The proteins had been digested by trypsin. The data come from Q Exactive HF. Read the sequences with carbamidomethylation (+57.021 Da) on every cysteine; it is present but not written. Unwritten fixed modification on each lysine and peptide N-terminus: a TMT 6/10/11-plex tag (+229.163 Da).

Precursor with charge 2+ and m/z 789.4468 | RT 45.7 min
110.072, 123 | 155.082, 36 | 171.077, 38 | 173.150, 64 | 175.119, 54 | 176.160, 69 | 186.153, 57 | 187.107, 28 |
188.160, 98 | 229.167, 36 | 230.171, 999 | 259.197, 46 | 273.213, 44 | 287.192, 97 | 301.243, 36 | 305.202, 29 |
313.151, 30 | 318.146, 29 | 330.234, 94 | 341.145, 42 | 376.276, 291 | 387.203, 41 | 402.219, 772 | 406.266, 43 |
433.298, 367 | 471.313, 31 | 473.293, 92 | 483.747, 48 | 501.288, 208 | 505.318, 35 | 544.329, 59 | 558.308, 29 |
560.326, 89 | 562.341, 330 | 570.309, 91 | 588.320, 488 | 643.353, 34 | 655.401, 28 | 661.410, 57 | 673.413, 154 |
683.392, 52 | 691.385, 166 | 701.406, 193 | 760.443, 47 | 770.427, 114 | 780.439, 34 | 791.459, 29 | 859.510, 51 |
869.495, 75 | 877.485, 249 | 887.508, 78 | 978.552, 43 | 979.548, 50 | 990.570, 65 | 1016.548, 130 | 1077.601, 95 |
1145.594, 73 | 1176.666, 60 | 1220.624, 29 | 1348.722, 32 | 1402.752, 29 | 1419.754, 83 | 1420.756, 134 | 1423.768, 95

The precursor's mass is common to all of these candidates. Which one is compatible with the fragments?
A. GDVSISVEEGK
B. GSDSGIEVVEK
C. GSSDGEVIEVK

A fits best.

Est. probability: 0.99
Annotation:
376.276: y1
433.298: y2
562.341: y3
691.385: y4
877.485: y6
990.570: y7
1077.601: y8
1176.666: y9
287.192: b1
402.219: b2
501.288: b3
588.320: b4
701.406: b5
887.508: b7
1016.548: b8
1145.594: b9
544.329: y3-H2O
570.309: b4-H2O
683.392: b5-H2O
770.427: b6-H2O
869.495: b7-H2O
259.197: a1
473.293: a3
560.326: a4
673.413: a5
859.510: a7
780.439: precursor-H2O²⁺
187.107: int. VS
230.171: whole tag